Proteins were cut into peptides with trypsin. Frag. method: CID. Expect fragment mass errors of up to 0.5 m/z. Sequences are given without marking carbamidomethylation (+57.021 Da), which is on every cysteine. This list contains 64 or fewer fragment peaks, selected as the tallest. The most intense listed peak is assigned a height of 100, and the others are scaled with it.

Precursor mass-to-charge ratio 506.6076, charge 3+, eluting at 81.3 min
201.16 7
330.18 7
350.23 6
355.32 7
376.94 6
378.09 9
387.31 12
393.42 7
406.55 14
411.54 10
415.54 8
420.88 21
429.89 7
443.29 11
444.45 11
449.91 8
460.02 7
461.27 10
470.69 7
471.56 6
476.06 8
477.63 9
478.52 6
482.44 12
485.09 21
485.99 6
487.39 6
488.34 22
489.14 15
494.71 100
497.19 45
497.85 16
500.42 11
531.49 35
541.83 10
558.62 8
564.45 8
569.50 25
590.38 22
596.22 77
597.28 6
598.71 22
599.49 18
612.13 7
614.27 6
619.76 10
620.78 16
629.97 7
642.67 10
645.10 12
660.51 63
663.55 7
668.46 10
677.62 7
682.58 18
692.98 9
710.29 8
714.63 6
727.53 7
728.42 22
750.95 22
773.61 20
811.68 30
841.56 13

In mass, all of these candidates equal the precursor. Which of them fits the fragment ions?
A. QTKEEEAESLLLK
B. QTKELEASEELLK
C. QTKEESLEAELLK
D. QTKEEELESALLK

Option D, QTKEEELESALLK.

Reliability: confident
Marked peaks: 387.31 y7^2; 420.88 b7-H2O^2; 429.89 b7^2; 487.39 b4; 494.71 b8^2; 531.49 y5; 629.97 b11^2; 645.10 y11^2; 660.51 y6; 773.61 y7